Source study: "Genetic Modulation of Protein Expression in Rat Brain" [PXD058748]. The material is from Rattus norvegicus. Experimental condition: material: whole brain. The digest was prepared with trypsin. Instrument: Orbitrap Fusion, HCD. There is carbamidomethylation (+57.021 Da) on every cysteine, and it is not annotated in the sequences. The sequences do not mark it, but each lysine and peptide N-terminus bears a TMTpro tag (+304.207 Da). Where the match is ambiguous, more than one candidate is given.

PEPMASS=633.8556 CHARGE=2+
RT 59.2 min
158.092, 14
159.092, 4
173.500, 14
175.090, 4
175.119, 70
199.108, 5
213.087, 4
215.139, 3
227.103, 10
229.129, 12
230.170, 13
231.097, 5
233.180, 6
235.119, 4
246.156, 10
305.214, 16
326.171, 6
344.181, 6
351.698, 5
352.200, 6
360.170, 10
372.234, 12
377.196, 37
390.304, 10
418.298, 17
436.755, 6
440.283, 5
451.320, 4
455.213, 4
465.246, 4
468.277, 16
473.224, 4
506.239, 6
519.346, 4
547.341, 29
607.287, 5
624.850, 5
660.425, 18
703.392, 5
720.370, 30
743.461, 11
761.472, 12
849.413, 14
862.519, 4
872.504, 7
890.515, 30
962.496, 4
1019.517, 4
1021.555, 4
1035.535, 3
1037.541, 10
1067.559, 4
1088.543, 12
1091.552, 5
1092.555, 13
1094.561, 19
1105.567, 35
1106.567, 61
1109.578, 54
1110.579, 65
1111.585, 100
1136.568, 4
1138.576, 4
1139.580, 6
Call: LELTEMAR, probability 99%
Elemental formula: C48[13C]7H96N12[15N]2O17S | Share of listed intensity explained: 42% | From protein: Calbindin (Calb1, P07171) | Species: Rattus norvegicus | Measured neutral mass: 1265.697 Da | Order not shown by the fragments: none
Explained peaks:
158.092, 14 y1-NH3
159.092, 4 unassigned
173.500, 14 unassigned
175.090, 4 unassigned
175.119, 70 y1
199.108, 5 unassigned
213.087, 4 unassigned
215.139, 3 unassigned
227.103, 10 unassigned
229.129, 12 y2-NH3
230.170, 13 unassigned
231.097, 5 unassigned
233.180, 6 unassigned
235.119, 4 unassigned
246.156, 10 y2
305.214, 16 tag ion
326.171, 6 int ELT-H2O
344.181, 6 int ELT
351.698, 5 unassigned
352.200, 6 unassigned
360.170, 10 y3-NH3
372.234, 12 unassigned
377.196, 37 y3
390.304, 10 a1
418.298, 17 b1
436.755, 6 unassigned
440.283, 5 unassigned
451.320, 4 unassigned
455.213, 4 unassigned
465.246, 4 unassigned
468.277, 16 unassigned
473.224, 4 int ELTE
506.239, 6 y4
519.346, 4 a2
547.341, 29 b2
607.287, 5 y5
624.850, 5 parent-H2O^2
660.425, 18 b3
703.392, 5 unassigned
720.370, 30 y6
743.461, 11 b4-H2O
761.472, 12 b4
849.413, 14 y7
862.519, 4 a5
872.504, 7 b5-H2O
890.515, 30 b5
962.496, 4 unassigned
1019.517, 4 unassigned
1021.555, 4 b6
1035.535, 3 unassigned
1037.541, 10 unassigned
1067.559, 4 unassigned
1088.543, 12 unassigned
1091.552, 5 unassigned
1092.555, 13 unassigned
1094.561, 19 unassigned
1105.567, 35 unassigned
1106.567, 61 unassigned
1109.578, 54 unassigned
1110.579, 65 unassigned
1111.585, 100 unassigned
1136.568, 4 unassigned
1138.576, 4 unassigned
1139.580, 6 unassigned